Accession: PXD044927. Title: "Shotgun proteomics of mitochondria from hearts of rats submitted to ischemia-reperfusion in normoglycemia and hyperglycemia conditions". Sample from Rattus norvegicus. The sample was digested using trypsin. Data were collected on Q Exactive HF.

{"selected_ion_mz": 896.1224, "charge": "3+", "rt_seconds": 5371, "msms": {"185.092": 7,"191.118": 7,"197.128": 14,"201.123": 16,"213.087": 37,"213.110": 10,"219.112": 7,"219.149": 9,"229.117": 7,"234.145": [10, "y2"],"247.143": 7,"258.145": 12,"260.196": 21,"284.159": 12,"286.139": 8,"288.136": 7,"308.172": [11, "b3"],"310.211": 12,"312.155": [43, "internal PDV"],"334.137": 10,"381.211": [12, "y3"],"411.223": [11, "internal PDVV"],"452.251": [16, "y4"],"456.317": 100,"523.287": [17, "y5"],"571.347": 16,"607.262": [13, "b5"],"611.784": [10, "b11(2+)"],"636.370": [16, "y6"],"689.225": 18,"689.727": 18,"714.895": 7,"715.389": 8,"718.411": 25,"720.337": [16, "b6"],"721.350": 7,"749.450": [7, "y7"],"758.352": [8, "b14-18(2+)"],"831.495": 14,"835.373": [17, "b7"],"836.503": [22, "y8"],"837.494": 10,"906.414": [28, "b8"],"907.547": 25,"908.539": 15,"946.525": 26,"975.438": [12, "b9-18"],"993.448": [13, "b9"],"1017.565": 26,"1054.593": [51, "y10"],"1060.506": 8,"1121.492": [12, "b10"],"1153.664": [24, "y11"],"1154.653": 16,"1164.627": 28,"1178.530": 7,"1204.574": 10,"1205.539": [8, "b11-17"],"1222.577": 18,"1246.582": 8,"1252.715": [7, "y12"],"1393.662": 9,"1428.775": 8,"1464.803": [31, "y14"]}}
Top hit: GIHC[Nethylmaleimide]AIDASQTPDVVFASILAAFSK, confident
Chemical formula: C121H188N30O37S | Bond coverage: 18 of 24 | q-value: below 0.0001 | Source protein: Adenylate kinase 2, mitochondrial (Ak2, P29410) | Position in protein: 205-229